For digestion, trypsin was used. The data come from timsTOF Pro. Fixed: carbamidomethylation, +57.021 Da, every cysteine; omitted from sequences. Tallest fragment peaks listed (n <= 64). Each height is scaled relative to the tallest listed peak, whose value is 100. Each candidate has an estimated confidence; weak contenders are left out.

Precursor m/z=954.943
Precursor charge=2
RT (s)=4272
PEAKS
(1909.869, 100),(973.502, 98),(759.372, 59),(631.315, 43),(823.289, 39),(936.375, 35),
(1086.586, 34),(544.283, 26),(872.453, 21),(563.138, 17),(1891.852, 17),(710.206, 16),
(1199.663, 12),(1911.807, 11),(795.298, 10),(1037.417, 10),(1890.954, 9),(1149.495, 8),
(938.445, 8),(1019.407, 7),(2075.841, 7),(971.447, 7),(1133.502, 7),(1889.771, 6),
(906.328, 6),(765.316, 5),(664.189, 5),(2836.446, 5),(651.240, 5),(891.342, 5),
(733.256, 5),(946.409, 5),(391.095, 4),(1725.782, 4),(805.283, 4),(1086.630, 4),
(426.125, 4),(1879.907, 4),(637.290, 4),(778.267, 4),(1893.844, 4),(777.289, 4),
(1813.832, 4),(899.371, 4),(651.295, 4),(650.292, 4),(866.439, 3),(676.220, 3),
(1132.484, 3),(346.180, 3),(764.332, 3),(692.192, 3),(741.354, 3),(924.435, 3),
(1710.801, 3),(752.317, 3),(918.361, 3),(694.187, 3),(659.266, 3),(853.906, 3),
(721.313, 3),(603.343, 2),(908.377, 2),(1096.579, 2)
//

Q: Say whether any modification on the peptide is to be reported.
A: No reportable modification.

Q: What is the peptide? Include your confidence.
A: GDDCDFLITIQSPTGNR, 0.99

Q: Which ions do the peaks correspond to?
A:
346.180: y3
544.283: y5
563.138: b5
631.315: y6
692.192: b6-H2O
710.206: b6
741.354: y7-H2O
759.372: y7
795.298: a7
805.283: b7-H2O
823.289: b7
872.453: y8
908.377: a8
918.361: b8-H2O
936.375: b8
946.409: precursor-NH3 2+
973.502: y9
1019.407: b9-H2O
1037.417: b9
1086.586: y10
1132.484: b10-H2O
1199.663: y11

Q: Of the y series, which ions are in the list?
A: y3, y5, y6, y7, y8, y9, y10 and y11.

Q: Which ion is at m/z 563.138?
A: That's b5 at m/z 563.138, in other words the first 5 residues (GDDCD), charge 1+.

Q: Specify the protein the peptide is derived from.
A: SRCR domain-containing protein (LOC110487064, A0A8C7QDT4, Oncorhynchus mykiss), residues 170 to 186 (shared; other genes: 2).